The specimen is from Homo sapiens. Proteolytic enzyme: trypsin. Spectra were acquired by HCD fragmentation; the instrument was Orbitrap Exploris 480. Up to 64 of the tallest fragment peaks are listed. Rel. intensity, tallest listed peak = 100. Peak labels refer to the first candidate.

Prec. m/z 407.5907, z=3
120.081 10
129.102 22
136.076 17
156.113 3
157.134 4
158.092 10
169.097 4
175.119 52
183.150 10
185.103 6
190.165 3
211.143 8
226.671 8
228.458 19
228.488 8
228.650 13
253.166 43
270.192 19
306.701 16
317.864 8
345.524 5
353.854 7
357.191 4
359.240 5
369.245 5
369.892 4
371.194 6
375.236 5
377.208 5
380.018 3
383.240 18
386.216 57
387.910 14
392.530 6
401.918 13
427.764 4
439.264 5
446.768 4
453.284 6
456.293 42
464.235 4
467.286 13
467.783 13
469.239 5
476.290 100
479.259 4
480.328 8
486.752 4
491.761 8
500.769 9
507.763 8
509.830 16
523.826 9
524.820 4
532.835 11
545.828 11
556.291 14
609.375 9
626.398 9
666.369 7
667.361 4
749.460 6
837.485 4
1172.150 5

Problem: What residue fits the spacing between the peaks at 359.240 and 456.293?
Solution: Measured gap 97.053 versus residue mass 97.053: a match to proline (P).

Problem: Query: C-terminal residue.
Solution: R, arginine.

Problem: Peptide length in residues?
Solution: Peptide length = 10 residues.

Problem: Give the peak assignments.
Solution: y1 at 175.119; y3 at 359.240; y4 at 456.293; y4^2+ at 228.650; y5^2+ at 306.701; y7^2+ at 427.764; y8^2+ at 476.290; y8^3+ at 317.864; b2 at 270.192; b4 at 480.328; b5 at 609.375; b6^2+ at 383.240; b8^2+ at 467.286; b9^2+ at 523.826; y1-NH3 at 158.092; y4-NH3 at 439.264; y9-NH3^2+ at 545.828; b2-NH3 at 253.166; precursor-NH3^3+ at 401.918; internal-PA at 169.097; internal-PL-CO at 183.150; internal-PL at 211.143; b8^2+ iso1 at 467.783

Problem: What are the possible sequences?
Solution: LRPLERPALR
Confidence: secure